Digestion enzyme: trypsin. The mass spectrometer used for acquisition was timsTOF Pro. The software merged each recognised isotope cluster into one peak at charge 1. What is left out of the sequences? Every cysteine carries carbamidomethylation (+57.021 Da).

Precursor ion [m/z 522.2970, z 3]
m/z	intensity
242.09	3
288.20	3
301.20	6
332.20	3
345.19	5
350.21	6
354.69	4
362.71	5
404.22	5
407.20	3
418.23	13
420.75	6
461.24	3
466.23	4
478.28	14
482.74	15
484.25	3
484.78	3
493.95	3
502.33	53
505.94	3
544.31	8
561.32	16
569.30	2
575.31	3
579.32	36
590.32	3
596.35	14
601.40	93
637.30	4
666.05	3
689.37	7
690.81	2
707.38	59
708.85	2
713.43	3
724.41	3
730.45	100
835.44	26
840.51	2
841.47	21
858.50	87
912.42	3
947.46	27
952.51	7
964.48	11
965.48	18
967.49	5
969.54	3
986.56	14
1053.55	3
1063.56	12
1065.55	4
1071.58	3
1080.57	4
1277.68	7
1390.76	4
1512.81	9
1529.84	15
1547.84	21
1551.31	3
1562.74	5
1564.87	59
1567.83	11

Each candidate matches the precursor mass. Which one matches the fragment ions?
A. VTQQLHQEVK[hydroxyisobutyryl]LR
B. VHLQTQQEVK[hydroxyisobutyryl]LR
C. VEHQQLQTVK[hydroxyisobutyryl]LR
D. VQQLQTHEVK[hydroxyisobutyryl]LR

Option B.

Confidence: very likely, 90%
Ions assigned: 288.20 [y_2], 502.33 [y_3], 601.40 [y_4], 301.20 [y_4++], 730.45 [y_5], 858.50 [y_6], 986.56 [y_7], 544.31 [y_8++], 350.21 [b_3], 478.28 [b_4], 579.32 [b_5], 707.38 [b_6], 835.44 [b_7], 964.48 [b_8], 482.74 [b_8++], 1063.56 [b_9], 1277.68 [b_10], 1390.76 [b_11], 841.47 [y_6-NH3], 420.75 [y_6-H2O++], 969.54 [y_7-NH3], 484.78 [y_7-H2O++], 724.41 [y_11-H2O++], 561.32 [b_5-H2O], 689.37 [b_6-H2O], 345.19 [b_6-H2O++], 947.46 [b_8-NH3], 1564.87 [precursor]